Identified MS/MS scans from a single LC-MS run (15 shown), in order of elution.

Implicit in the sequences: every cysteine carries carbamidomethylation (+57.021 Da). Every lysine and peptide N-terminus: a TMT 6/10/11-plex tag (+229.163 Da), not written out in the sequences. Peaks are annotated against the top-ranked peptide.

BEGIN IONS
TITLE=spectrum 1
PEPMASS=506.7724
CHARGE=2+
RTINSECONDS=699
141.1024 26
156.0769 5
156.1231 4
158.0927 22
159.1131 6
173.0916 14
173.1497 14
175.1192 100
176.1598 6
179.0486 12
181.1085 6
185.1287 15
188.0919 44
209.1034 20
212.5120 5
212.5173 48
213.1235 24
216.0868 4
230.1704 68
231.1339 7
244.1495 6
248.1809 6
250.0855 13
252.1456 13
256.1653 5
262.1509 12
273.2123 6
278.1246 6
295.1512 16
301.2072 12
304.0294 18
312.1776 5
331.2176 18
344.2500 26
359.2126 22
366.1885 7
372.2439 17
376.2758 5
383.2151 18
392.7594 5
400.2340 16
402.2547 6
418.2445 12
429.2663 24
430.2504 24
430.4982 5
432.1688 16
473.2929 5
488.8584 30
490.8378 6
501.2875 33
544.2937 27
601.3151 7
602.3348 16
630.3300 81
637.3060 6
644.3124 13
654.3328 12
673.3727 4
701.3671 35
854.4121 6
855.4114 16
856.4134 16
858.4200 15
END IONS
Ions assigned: 175.1192 = y1 +R; 312.1776 = y2 +H; 383.2151 = y3 +A; 654.3328 = y6 +AAE; 359.2126 = b1 +E; 430.2504 = b2 +A; 501.2875 = b3 +A; 630.3300 = b4 +E; 701.3671 = b5 +A; 158.0927 = y1-NH3; 295.1512 = y2-NH3; 366.1885 = y3-NH3; 637.3060 = y6-NH3; 331.2176 = a1; 402.2547 = a2; 473.2929 = a3; 602.3348 = a4; 673.3727 = a5; 230.1704 = whole tag
Best hit: EAAEAHR
Assignment confidence: 98%
Bonds covered: 6 of 6; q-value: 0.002; Protein match: Methionine aminopeptidase 2 (Metap2, O08663); Residues: 171-177
Another precursor seems to contribute: AAGDGDCGSTHSR (3+, m/z 507.23): 262.1509 = y2; 372.2439 = b2; 429.2663 = b3; 544.2937 = b4; 601.3151 = b5; 644.3124 = y6

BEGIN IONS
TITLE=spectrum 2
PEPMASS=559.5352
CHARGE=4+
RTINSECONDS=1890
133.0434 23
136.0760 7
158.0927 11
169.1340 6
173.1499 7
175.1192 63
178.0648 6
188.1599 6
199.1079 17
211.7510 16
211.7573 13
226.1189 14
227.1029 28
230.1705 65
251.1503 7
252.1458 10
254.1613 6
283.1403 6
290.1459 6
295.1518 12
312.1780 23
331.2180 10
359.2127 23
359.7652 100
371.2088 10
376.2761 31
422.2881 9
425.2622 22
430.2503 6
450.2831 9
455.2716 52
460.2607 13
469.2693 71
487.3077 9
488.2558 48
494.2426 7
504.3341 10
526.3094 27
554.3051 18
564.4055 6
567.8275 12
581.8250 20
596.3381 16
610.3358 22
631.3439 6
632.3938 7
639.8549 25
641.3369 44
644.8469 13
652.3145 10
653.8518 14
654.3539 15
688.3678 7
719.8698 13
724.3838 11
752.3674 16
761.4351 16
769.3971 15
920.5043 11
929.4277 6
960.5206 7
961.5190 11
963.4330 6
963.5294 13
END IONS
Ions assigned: 175.1192 = y1 +R; 312.1780 = y2 +H; 425.2622 = y3 +L; 554.3051 = y4 +E; 641.3369 = y5 +S; 769.3971 = y6 +Q; 929.4277 = y7 +C; 359.2127 = b1 +E; 488.2558 = b2 +E; 371.2088 = b4++ +PR; 469.2693 = b6++ +PV; 581.8250 = b8++ +PQ; 610.3358 = b9++ +G; 653.8518 = b10++ +S; 158.0927 = y1-NH3; 295.1518 = y2-NH3; 752.3674 = y6-NH3; 724.3838 = b4-NH3; 920.5043 = b6-NH3; 644.8469 = b10-H2O++; 331.2180 = a1; 460.2607 = a2; 199.1079 = internal EP-CO; 226.1189 = internal PQ; 227.1029 = internal EP; 251.1503 = internal LH; 254.1613 = internal PR; 283.1403 = internal PQG; 450.2831 = internal PRPV; 133.0434 = immonium C(cam); 230.1705 = whole tag; 654.3539 = b10++ 13C
Best hit: EEPRPVPQGSCQSELHR
Assignment confidence: 99%
Bonds covered: 13 of 16; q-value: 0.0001; Protein match: Insulin-like growth factor-binding protein 4 (Igfbp4, P47879); Residues: 160-176

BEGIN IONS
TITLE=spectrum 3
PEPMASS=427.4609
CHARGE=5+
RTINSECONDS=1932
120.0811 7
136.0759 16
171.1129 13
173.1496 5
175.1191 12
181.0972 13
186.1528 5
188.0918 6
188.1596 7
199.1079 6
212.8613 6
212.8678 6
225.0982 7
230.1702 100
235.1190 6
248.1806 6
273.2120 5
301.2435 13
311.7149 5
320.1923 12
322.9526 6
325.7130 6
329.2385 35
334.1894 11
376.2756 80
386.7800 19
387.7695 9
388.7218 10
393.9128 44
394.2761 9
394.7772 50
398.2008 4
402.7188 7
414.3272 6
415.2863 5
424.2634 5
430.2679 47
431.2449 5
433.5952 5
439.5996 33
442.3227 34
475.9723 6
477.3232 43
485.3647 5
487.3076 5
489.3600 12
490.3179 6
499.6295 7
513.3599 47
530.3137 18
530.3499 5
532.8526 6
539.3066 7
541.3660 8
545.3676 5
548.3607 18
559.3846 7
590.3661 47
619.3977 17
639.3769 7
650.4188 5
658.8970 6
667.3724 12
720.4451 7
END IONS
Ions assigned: 376.2756 = y1 +K; 477.3232 = y2 +T; 548.3607 = y3 +A; 619.3977 = y4 +A; 720.4451 = y5 +T; 329.2385 = b1 +V; 442.3227 = b2 +I; 513.3599 = b3 +A; 650.4188 = b4 +H; 325.7130 = b4++; 532.8526 = b6++ +GK; 590.3661 = b7++ +D; 393.9128 = b7+++; 658.8970 = b8++ +H; 439.5996 = b8+++; 530.3499 = y3-H2O; 301.2435 = a1; 414.3272 = a2; 485.3647 = a3; 171.1129 = internal PT-CO; 181.0972 = internal PT-H2O; 199.1079 = internal PT; 235.1190 = internal HP; 415.2863 = internal GK; 530.3137 = internal GKD; 667.3724 = internal HGKD; 230.1702 = whole tag
Best hit: VIAHGKDHPTAATK
Assignment confidence: 99%
Bonds covered: 12 of 13; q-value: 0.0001

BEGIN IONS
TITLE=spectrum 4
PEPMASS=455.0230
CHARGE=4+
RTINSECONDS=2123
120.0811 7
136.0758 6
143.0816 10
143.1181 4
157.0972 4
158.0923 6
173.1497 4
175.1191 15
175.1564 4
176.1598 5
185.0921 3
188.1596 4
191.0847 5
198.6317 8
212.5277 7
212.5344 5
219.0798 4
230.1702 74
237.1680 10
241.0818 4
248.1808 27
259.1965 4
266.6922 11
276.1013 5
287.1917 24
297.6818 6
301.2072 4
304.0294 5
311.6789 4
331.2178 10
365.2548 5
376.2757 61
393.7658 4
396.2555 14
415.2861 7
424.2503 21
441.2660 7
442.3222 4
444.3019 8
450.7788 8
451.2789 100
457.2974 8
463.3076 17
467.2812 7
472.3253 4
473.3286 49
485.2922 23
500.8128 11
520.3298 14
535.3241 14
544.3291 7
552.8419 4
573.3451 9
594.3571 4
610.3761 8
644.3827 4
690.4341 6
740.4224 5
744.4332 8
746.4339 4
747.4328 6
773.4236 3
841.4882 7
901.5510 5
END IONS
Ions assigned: 376.2757 = y1 +K; 473.3286 = y2 +P; 237.1680 = y2++; 365.2548 = b3++ +KAA; 393.7658 = b4++ +G; 901.5510 = b5 +D; 451.2789 = b5++; 500.8128 = b6++ +V; 544.3291 = b7++ +S; 535.3241 = b7-H2O++; 230.1702 = whole tag
Best hit: KAAGDVSQEPK
Assignment confidence: 99%
Bonds covered: 7 of 10; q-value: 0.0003; Protein match: High mobility group nucleosome-binding domain-containing protein 5 (Hmgn5, Q9JL35); Residues: 5-15

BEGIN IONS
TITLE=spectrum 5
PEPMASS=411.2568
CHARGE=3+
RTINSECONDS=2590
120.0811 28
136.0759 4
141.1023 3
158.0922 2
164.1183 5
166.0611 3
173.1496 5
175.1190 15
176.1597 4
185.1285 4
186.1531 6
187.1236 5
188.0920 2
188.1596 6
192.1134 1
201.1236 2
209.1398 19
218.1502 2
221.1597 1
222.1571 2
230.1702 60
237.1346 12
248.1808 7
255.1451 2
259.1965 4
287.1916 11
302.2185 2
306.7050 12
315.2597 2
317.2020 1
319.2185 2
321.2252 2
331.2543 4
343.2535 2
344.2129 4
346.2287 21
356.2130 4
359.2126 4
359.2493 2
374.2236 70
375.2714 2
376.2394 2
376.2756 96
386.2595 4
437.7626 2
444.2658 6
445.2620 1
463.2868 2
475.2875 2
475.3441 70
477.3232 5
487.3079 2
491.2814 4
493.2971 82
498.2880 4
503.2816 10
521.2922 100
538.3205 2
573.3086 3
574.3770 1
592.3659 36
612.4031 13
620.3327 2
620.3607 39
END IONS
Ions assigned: 376.2756 = y1 +K; 475.3441 = y2 +V; 612.4031 = y3 +H; 306.7050 = y3++; 287.1916 = b1 +G; 374.2236 = b2 +S; 521.2922 = b3 +F; 620.3607 = b4 +V; 359.2493 = y1-NH3; 356.2130 = b2-H2O; 503.2816 = b3-H2O; 259.1965 = a1; 346.2287 = a2; 493.2971 = a3; 592.3659 = a4; 209.1398 = internal VH-CO; 237.1346 = internal VH; 120.0811 = immonium F; 230.1702 = whole tag
Best hit: GSFVHVK
Assignment confidence: 99%
Bonds covered: 6 of 6; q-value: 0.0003; Protein match: Pyrethroid hydrolase Ces2a (Ces2a, Q8QZR3); Residues: 43-49

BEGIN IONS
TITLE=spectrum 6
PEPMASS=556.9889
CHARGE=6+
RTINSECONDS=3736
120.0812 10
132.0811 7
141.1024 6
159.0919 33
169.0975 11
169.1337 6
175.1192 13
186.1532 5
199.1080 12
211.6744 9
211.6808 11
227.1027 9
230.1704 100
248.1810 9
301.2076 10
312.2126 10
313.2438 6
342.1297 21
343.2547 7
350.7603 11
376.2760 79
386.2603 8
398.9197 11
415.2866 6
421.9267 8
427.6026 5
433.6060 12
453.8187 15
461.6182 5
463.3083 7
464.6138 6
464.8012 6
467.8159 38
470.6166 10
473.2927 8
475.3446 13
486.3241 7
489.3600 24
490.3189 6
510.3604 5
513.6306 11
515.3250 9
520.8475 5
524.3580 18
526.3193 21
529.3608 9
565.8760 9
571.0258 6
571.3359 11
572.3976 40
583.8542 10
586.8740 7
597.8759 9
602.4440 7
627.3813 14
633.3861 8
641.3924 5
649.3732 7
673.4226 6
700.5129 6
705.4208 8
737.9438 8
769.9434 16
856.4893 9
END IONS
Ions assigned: 376.2760 = y1 +K; 475.3446 = y2 +V; 572.3976 = y3 +P; 529.3608 = y5++ +KQ; 586.8740 = y6++ +D; 343.2547 = b1 +I; 700.5129 = b2 +K; 350.7603 = b2++; 467.8159 = b4++ +PH; 312.2126 = b4+++; 524.3580 = b5++ +L; 597.8759 = b6++ +M(+15.99); 398.9197 = b6+++; 641.3924 = b7++ +S; 705.4208 = b8++ +Q; 470.6166 = b8+++; 769.9434 = b9++ +E; 513.6306 = b9+++; 520.8475 = y5-NH3++; 199.1080 = internal PE-CO; 227.1027 = internal PE; 342.1297 = internal PED; 473.2927 = internal DK; 486.3241 = internal KQ; 159.0919 = immonium W; 230.1704 = whole tag
Best hit: IKPHLM(+15.99)SQEVPEDWDKQPVK
Assignment confidence: 99%
Bonds covered: 13 of 19; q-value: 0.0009; Protein match: Protein disulfide-isomerase (P4hb, P09103); Residues: 353-372

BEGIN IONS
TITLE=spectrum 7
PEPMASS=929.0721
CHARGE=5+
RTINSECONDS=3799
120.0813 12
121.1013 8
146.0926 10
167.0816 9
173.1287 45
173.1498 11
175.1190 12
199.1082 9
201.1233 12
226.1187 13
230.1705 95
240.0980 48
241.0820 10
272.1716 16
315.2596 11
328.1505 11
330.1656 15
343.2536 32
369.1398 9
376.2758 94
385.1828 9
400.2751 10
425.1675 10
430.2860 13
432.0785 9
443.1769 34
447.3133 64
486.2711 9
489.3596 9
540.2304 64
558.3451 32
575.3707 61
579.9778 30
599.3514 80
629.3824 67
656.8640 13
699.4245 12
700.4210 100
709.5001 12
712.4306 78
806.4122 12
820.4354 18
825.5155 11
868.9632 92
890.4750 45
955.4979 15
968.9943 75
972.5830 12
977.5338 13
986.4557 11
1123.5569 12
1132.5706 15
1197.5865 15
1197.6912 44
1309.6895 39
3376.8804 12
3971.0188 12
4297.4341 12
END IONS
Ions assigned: 376.2758 = y1 +K; 447.3133 = y2 +A; 575.3707 = y3 +Q; 712.4306 = y4 +H; 825.5155 = y5 +L; 972.5830 = y6 +F; 1197.6912 = y8 +PQ; 599.3514 = y8++; 656.8640 = y9++ +D; 820.4354 = y12++ +PTE; 868.9632 = y13++ +P; 343.2536 = b1 +L; 430.2860 = b2 +S; 558.3451 = b4 +AG; 629.3824 = b5 +A; 700.4210 = b6 +A; 806.4122 = b14++; 968.9943 = b17++ +PVE; 1132.5706 = b20++ +PTE; 1123.5569 = b20-H2O++; 315.2596 = a1; 199.1082 = internal PT; 226.1187 = internal QP; 328.1505 = internal EPT; 385.1828 = internal QQQ; 443.1769 = internal PSEE; 486.2711 = internal PQFL; 540.2304 = internal PPTED; 120.0813 = immonium F; 230.1705 = whole tag
Best hit: LSAGAAPSEESPERPVEPTEEQQQQPPTEDPQFLHQAK
Assignment confidence: 90%
Bonds covered: 18 of 37; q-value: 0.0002; Protein match: Synapse-associated protein 1 (Syap1, Q9D5V6); Residues: 32-69

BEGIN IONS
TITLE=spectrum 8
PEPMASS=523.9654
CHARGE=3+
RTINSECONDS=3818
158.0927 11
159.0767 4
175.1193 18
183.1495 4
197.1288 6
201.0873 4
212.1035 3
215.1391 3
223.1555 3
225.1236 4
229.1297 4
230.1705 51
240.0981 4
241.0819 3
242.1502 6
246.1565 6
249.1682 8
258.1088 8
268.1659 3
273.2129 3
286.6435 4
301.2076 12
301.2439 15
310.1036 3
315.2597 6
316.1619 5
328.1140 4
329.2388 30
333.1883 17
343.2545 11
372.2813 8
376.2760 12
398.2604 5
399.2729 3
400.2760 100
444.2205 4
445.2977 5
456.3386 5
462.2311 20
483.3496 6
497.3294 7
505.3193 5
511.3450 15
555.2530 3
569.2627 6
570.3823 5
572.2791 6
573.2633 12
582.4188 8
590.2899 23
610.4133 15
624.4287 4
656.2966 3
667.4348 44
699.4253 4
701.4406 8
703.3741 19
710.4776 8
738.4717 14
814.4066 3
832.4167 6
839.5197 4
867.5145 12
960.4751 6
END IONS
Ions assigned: 175.1193 = y1 +R; 246.1565 = y2 +A; 333.1883 = y3 +S; 462.2311 = y4 +E; 590.2899 = y5 +Q; 703.3741 = y6 +L; 832.4167 = y7 +E; 960.4751 = y9 +GA; 329.2388 = b1 +V; 400.2760 = b2 +A; 497.3294 = b3 +P; 610.4133 = b4 +L; 667.4348 = b5 +G; 738.4717 = b6 +A; 867.5145 = b7 +E; 158.0927 = y1-NH3; 229.1297 = y2-NH3; 316.1619 = y3-NH3; 444.2205 = y4-H2O; 572.2791 = y5-H2O; 573.2633 = y5-NH3; 286.6435 = y5-H2O++; 814.4066 = y7-H2O; 301.2439 = a1; 372.2813 = a2; 582.4188 = a4; 710.4776 = a6; 839.5197 = a7; 159.0767 = internal SA; 201.0873 = internal AE; 240.0981 = internal QE-H2O; 242.1502 = internal LQ; 258.1088 = internal QE; 268.1659 = internal PLG; 230.1705 = whole tag
Best hit: VAPLGAELQESAR
Assignment confidence: 99%
Bonds covered: 12 of 12; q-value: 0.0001; Protein match: Apolipoprotein A-I (Apoa1, Q00623); Residues: 142-154

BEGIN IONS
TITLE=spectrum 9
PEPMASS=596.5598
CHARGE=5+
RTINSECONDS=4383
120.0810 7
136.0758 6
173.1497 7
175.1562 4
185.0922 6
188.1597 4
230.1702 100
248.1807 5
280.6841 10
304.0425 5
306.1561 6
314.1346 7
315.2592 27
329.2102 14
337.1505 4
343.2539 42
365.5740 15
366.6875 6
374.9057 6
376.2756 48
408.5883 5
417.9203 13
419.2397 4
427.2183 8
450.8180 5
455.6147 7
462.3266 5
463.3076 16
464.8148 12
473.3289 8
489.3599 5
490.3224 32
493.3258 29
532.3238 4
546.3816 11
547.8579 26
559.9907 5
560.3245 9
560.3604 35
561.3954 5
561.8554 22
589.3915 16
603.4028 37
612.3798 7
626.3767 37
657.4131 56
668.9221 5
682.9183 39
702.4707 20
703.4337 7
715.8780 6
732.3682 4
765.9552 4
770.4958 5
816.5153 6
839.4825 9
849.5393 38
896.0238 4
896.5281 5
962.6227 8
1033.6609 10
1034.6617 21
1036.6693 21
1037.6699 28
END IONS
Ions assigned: 376.2756 = y1 +K; 463.3076 = y2 +S; 560.3604 = y3 +P; 280.6841 = y3++; 657.4131 = y4 +P; 329.2102 = y4++; 770.4958 = y5 +L; 464.8148 = b4++; 493.3258 = b5++ +G; 561.8554 = b6++ +H; 374.9057 = b6+++; 626.3767 = b7++ +E; 417.9203 = b7+++; 682.9183 = b8++ +L; 455.6147 = b8+++; 839.4825 = b11++ +PSE; 559.9907 = b11+++; 896.0238 = b12++ +L; 765.9552 = b10-H2O++; 306.1561 = internal PAH; 314.1346 = internal PSE; 419.2397 = internal LPAH; 427.2183 = internal ELPS; 532.3238 = internal PAHLL; 230.1702 = whole tag; 560.3245 = b11+++ 13C; 896.5281 = b12++ 13C
Best hit: VKLEGHELPSELPAHLLPPSK
Assignment confidence: 99%
Bonds covered: 12 of 20; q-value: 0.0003; Protein match: EH domain-containing protein 3 (Ehd3, Q9QXY6); Residues: 510-530

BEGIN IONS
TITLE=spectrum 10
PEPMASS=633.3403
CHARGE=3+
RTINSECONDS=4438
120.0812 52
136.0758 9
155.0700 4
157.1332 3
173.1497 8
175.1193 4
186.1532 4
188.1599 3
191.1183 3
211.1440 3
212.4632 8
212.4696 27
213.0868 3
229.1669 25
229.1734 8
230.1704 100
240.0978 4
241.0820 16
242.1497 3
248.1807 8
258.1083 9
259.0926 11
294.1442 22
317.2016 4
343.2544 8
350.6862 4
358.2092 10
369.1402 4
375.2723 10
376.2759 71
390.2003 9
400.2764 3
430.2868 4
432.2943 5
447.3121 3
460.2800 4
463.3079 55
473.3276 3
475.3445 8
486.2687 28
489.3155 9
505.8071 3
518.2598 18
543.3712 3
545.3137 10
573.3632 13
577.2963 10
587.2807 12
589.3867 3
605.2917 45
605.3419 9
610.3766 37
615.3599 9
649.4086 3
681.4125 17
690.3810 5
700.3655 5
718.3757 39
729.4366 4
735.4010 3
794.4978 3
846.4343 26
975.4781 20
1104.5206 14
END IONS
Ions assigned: 376.2759 = y1 +K; 463.3079 = y2 +S; 610.3766 = y3 +F; 681.4125 = y4 +A; 794.4978 = y5 +L; 390.2003 = b1 +C; 518.2598 = b2 +Q; 605.2917 = b3 +S; 718.3757 = b4 +L; 846.4343 = b5 +Q; 975.4781 = b6 +E; 1104.5206 = b7 +E; 587.2807 = b3-H2O; 700.3655 = b4-H2O; 577.2963 = a3; 690.3810 = a4; 240.0978 = internal QE-H2O; 241.0820 = internal EE-H2O; 242.1497 = internal LQ; 258.1083 = internal QE; 259.0926 = internal EE; 120.0812 = immonium F; 230.1704 = whole tag
Best hit: CQSLQEELAFSK
Assignment confidence: 99%
Bonds covered: 11 of 11; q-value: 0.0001; Protein match: Lamin-B2 (Lmnb2, P21619); Residues: 190-201

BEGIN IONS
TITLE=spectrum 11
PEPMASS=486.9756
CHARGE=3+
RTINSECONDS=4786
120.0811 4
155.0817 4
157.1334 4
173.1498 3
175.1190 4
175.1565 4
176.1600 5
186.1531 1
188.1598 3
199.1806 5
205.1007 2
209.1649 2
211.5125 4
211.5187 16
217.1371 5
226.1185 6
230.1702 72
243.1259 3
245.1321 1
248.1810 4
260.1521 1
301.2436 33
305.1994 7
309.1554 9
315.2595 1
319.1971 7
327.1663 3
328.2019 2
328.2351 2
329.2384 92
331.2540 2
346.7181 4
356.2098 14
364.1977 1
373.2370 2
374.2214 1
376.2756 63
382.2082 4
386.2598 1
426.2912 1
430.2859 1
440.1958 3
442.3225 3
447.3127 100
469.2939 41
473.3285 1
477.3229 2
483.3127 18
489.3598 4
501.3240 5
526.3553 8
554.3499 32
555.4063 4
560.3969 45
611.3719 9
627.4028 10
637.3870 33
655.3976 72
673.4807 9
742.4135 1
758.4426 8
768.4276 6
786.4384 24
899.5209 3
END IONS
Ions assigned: 376.2756 = y1 +K; 447.3127 = y2 +A; 560.3969 = y3 +L; 673.4807 = y4 +L; 329.2384 = b1 +V; 426.2912 = b2 +P; 483.3127 = b3 +G; 554.3499 = b4 +A; 655.3976 = b5 +T; 786.4384 = b6 +M; 899.5209 = b7 +L; 430.2859 = y2-NH3; 637.3870 = b5-H2O; 768.4276 = b6-H2O; 301.2436 = a1; 526.3553 = a4; 627.4028 = a5; 758.4426 = a6; 155.0817 = internal PG; 217.1371 = internal ML-CO; 226.1185 = internal PGA; 245.1321 = internal ML; 327.1663 = internal PGAT; 230.1702 = whole tag
Best hit: VPGATMLLAK
Assignment confidence: 99%
Bonds covered: 9 of 9; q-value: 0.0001; Protein match: Methylmalonate-semialdehyde/malonate-semialdehyde dehydrogenase [acylating], mitochondrial (Aldh6a1, Q9EQ20); Residues: 214-223

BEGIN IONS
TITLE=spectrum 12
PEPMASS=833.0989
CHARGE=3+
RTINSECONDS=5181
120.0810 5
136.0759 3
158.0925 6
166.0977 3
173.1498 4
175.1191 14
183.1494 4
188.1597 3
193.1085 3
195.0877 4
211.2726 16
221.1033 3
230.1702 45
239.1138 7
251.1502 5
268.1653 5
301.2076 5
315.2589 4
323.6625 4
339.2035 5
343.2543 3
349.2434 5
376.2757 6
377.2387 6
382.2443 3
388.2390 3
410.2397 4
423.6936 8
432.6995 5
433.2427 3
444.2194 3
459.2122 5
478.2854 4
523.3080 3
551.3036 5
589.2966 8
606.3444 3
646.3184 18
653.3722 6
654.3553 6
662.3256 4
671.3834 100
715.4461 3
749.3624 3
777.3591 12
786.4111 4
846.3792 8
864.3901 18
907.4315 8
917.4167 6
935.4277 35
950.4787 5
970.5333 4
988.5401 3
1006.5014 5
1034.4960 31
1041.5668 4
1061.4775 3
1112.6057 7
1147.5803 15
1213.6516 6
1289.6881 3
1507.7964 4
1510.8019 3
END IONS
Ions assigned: 175.1191 = y1 +R; 671.3834 = y7; 786.4111 = y8 +D; 970.5333 = y10 +AI; 1041.5668 = y11 +A; 1112.6057 = y12 +A; 1213.6516 = y13 +T; 301.2076 = b1 +A; 589.2966 = b3 +CQ; 646.3184 = b4 +G; 777.3591 = b5 +M; 864.3901 = b6 +S; 935.4277 = b7 +A; 1034.4960 = b8 +V; 1147.5803 = b9 +I; 158.0925 = y1-NH3; 444.2194 = y5-NH3; 653.3722 = y7-H2O; 654.3553 = y7-NH3; 846.3792 = b6-H2O; 917.4167 = b7-H2O; 433.2427 = a2; 749.3624 = a5; 907.4315 = a7; 1006.5014 = a8; 221.1033 = internal HT-H2O; 239.1138 = internal HT; 251.1502 = internal IH; 268.1653 = internal PLG; 339.2035 = internal PLGA; 410.2397 = internal PLGAA; 230.1702 = whole tag
Best hit: ACQGMSAVIHTAAAIDPLGAASR
Assignment confidence: 99%
Bonds covered: 15 of 22; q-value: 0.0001

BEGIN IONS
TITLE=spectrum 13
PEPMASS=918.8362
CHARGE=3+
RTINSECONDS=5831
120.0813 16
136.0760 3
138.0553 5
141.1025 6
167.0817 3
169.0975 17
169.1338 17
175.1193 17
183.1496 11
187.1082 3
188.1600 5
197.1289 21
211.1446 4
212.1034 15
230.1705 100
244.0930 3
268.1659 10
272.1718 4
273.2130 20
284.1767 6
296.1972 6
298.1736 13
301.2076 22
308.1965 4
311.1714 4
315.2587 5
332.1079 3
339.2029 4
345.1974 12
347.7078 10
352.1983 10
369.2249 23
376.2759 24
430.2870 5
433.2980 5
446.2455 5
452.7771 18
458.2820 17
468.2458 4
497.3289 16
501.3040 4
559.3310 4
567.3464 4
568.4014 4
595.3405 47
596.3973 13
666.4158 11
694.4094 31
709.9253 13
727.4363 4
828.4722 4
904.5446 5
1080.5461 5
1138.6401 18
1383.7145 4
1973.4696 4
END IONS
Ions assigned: 175.1193 = y1 +R; 272.1718 = y2 +P; 369.2249 = y3 +P; 828.4722 = y7; 1138.6401 = y10 +PNV; 1383.7145 = y12 +MN; 345.1974 = b1 +D; 458.2820 = b2 +L; 595.3405 = b3 +H; 298.1736 = b3++; 694.4094 = b4 +V; 347.7078 = b4++; 904.5446 = b6 +PI; 452.7771 = b6++; 501.3040 = b7++ +P; 352.1983 = y3-NH3; 430.2870 = a2; 567.3464 = a3; 666.4158 = a4; 268.1659 = internal PAV; 308.1965 = internal PIP; 311.1714 = internal PNV; 339.2029 = internal PAVA; 468.2458 = internal PAVAE; 120.0813 = immonium F; 230.1705 = whole tag
Best hit: DLHVPIPAVAEMNPNVNVFVPPR
Assignment confidence: 99%
Bonds covered: 12 of 22; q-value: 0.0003; Protein match: Immunoglobulin heavy constant mu (Ighm, P01872); Residues: 98-120

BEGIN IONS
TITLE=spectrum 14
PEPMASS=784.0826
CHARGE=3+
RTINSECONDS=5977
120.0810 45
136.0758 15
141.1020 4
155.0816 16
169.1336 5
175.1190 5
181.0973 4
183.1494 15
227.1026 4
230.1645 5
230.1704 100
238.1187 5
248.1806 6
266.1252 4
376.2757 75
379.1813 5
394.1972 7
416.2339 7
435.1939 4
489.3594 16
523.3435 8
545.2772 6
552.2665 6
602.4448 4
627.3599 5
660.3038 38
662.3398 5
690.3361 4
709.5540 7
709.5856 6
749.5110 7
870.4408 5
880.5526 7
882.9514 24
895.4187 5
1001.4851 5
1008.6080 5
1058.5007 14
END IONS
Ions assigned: 376.2757 = y1 +K; 489.3594 = y2 +L; 602.4448 = y3 +L; 749.5110 = y4 +F; 880.5526 = y5 +M; 1008.6080 = y6 +Q; 416.2339 = b2 +AD; 545.2772 = b3 +E; 660.3038 = b4 +D; 870.4408 = b6 +PI; 1001.4851 = b7 +M; 1058.5007 = b8 +G; 266.1252 = internal HQ; 120.0810 = immonium F; 230.1704 = whole tag
Best hit: ADEDPIMGFHQMFLLK
Assignment confidence: 99%
Bonds covered: 12 of 15; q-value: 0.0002

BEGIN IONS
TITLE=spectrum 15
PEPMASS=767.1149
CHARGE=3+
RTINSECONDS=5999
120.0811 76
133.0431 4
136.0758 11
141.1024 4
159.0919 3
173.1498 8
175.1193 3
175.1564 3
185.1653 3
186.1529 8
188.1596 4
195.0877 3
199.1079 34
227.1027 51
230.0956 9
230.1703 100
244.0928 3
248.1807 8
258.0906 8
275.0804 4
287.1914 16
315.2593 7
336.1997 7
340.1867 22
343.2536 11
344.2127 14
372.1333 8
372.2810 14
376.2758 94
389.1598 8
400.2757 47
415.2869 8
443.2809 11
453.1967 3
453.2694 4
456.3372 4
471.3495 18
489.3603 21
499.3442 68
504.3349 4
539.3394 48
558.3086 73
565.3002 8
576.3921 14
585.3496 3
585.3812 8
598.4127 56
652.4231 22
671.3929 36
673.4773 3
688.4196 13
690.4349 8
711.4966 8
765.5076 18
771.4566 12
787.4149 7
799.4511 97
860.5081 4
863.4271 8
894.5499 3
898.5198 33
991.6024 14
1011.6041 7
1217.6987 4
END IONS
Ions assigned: 376.2758 = y1 +K; 539.3394 = y2 +Y; 652.4231 = y3 +L; 765.5076 = y4 +L; 894.5499 = y5 +E; 991.6024 = y6 +P; 1217.6987 = y8 +PE; 344.2127 = b1 +N; 443.2809 = b2 +V; 558.3086 = b3 +D; 671.3929 = b4 +L; 799.4511 = b5 +Q; 898.5198 = b6 +V; 1011.6041 = b7 +L; 415.2869 = a2; 771.4566 = a5; 340.1867 = internal PEL; 453.1967 = internal PEPE; 453.2694 = internal PELL; 136.0758 = immonium Y; 230.1703 = whole tag
Best hit: NVDLQVLAPEPELLYK
Assignment confidence: 99%
Bonds covered: 14 of 15; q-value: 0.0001; Protein match: Polymeric immunoglobulin receptor (Pigr, O70570); Residues: 232-247

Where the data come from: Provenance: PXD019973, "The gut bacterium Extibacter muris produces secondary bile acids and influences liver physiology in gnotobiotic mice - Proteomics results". In terms of species, the sample is from Mus musculus. Liver lysed in urea/CHAPS buffer, desalted, TMT-10-plex labelled; nano-UPLC (C18, 150 min gradient) on Q Exactive HF; search against mouse UniProt in ProteomeDiscoverer 2.2. Recorded for this sample: material: liver. Cleavage enzyme: trypsin. Source instrument: Q Exactive HF.